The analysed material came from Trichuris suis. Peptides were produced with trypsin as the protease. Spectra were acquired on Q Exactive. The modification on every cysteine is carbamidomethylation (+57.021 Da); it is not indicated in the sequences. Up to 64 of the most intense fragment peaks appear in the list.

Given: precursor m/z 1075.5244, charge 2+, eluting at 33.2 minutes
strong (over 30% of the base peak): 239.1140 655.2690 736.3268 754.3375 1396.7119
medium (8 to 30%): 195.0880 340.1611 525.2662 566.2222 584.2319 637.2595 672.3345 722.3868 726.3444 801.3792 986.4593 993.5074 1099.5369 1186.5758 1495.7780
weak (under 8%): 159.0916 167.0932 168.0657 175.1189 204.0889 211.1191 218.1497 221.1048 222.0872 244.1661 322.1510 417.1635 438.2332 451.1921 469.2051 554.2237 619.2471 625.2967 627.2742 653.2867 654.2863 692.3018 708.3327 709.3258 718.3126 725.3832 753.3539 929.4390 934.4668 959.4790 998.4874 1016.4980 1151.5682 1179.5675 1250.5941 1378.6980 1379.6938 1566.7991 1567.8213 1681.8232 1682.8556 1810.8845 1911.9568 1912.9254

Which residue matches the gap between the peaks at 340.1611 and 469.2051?
The match is glutamine (Q) with deamidation: gap 129.0440, residue mass 129.0426.

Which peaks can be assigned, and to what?
1396.7119 y13
239.1140 b2
655.2690 b6
754.3375 b7
736.3268 b7-H2O
637.2595 b6-H2O
986.4593 y9
726.3444 a7
340.1611 b3
1186.5758 y11
584.2319 b5
672.3345 y6
566.2222 b5-H2O
525.2662 y5
1495.7780 y14
801.3792 y7
1099.5369 y10
1379.6938 y13-NH3
627.2742 a6
1378.6980 y13-H2O
438.2332 y4
218.1497 y2
469.2051 b4
322.1510 b3-H2O
221.1048 b2-H2O
211.1191 a2
417.1635 int. TQ(+0.98)DA
451.1921 b4-H2O
1810.8845 y17
929.4390 y8

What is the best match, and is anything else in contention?
THTQ(+0.98)DAVPLSLGQEFSGYAK - very strong, 99%

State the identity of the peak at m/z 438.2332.
m/z 438.2332 corresponds to y4, i.e. the last 4 residues (GYAK), charge 1+.

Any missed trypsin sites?
None were missed.

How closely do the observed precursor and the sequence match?
The calculated m/z comes out at 1075.5237, for an error of +0.7 ppm.

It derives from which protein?
fumarate hydratase (M513_11547, A0A085LRI7), residues 1315 to 1334 (shared; other genes: 1).